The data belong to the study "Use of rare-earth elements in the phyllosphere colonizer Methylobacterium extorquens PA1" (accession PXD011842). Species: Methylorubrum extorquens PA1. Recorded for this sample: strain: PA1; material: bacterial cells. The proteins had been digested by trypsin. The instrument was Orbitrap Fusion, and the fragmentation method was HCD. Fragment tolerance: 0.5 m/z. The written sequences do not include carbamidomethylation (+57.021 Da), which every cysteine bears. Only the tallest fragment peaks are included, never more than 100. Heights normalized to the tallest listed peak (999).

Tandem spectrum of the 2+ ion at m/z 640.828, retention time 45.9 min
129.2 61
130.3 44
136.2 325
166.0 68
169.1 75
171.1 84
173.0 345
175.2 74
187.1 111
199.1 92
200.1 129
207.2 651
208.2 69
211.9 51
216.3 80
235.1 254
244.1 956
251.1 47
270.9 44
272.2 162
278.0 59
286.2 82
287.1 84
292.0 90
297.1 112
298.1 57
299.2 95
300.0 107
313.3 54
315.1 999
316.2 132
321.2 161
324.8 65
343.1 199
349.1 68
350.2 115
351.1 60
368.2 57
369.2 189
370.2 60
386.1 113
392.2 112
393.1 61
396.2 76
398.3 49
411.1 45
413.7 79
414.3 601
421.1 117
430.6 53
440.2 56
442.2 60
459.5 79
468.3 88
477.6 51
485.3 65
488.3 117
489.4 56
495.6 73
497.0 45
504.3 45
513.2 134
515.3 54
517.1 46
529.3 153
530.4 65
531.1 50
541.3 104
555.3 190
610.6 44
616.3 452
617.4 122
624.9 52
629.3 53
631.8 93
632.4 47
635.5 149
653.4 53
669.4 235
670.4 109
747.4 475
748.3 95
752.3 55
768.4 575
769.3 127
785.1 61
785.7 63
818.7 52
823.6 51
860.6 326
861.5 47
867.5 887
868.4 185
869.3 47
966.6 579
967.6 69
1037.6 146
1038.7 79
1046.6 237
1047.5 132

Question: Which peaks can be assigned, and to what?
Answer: 321.2 [y(3)+ +SSK] | 392.2 [y(4)+ +A] | 555.3 [y(5)+ +Y] | 669.4 [y(6)+ +N] | 768.4 [y(7)+ +V] | 867.5 [y(8)+ +V] | 966.6 [y(9)+ +V] | 1037.6 [y(10)+ +A] | 173.0 [b(2)+ +DG] | 244.1 [b(3)+ +A] | 315.1 [b(4)+ +A] | 414.3 [b(5)+ +V] | 513.2 [b(6)+ +V] | 129.2 [y(1)-H2O+] | 297.1 [b(4)-H2O+] | 396.2 [b(5)-H2O+] | 287.1 [a(4)+] | 216.3 [a(3)+ or y(2)-H2O+] | 631.8 [parent-H2O++] | 136.2 [Y immonium] | 670.4 [y(6)+ 13C] | 769.3 [y(7)+ 13C] | 868.4 [y(8)+ 13C] | 967.6 [y(9)+ 13C] | 1038.7 [y(10)+ 13C]

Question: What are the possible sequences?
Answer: DGAAVVVNYASSK [99%]

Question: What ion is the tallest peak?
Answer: The peak at m/z 315.1 is the ion b(4)+, which here means the first 4 residues (DGAA), charge 1+.

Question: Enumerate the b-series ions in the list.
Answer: b2, b3, b4, b5 and b6.